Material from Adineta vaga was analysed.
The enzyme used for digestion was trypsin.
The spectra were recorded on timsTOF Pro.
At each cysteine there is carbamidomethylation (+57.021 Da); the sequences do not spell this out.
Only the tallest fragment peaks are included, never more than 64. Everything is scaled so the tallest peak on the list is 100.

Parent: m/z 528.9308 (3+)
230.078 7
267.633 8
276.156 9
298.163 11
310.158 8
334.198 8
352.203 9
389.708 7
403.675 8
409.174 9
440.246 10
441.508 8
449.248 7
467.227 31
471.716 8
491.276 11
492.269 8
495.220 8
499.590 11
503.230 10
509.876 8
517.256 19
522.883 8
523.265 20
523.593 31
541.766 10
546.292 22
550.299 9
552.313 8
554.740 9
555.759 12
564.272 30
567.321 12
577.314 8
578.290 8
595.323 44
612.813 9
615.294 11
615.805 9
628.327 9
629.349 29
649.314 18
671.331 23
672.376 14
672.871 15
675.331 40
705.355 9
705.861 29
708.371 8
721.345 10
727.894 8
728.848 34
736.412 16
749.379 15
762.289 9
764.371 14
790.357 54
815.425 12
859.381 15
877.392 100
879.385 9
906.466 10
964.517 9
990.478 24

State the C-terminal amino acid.
Arginine [R].

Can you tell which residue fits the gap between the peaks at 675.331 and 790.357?
The spacing comes out at 115.026. That corresponds to aspartate (D), residue mass 115.027.

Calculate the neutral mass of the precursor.
The expression (m/z − 1.00728) × 3 evaluates to 1583.771 Da.

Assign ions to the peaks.
- 877.39: y7
- 790.36: y6
- 595.32: b5
- 675.33: y5
- 728.85: y12++
- 467.23: int(DLTH)
- 564.27: y9++
- 990.48: y8
- 671.33: y11++
- 546.29: y4
- 523.27: p-NH3+++
- 859.38: y7-H2O
- 555.76: y9-NH3++
- 298.16: b5++
- 440.25: b4-H2O
- 577.31: b5-H2O
- 578.29: b5-NH3
- 389.71: b7-NH3++

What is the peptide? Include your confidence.
KDLTHLSDEEIER
Reliability: secure, 99%